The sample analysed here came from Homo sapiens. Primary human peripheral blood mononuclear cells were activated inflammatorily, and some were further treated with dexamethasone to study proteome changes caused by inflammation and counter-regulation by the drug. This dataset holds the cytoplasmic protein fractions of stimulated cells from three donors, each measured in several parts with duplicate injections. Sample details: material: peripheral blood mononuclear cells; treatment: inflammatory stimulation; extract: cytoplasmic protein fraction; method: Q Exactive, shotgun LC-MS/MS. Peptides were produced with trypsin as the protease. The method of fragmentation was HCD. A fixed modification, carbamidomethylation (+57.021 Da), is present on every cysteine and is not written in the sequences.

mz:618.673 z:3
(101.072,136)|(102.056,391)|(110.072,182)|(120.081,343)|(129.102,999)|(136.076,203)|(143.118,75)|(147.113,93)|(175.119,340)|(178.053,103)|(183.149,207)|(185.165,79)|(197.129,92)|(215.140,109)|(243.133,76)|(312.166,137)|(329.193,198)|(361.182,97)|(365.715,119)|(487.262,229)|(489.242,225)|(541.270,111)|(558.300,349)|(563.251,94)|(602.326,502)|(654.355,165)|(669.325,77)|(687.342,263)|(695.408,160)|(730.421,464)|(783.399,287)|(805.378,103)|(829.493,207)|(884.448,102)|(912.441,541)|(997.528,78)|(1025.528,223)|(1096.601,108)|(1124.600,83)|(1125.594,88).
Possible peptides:
1. [Acetyl]-AERAALEELVKLQGER - 0.99
Share of listed intensity explained: 51%
Cleavages seen: 10 of 15
Protein: Histidine--tRNA ligase, cytoplasmic (HARS1, P12081)
Precursor neutral mass: 1852.997 Da
Order not shown by the fragments: A1-A5, G14-E15
Marked peaks:
912.441: b_8
602.326: y_5
730.421: y_6
102.056: Imm-E
175.119: y_1
783.399: b_7
489.242: y_4
1025.528: b_9
829.493: y_7
654.355: b_6
101.072: Imm-Q
365.715: y_6(2+)
541.270: b_5
1096.601: a_10
884.448: a_8
361.182: y_3
1125.594: b_10 13C
1124.600: b_10
997.528: a_9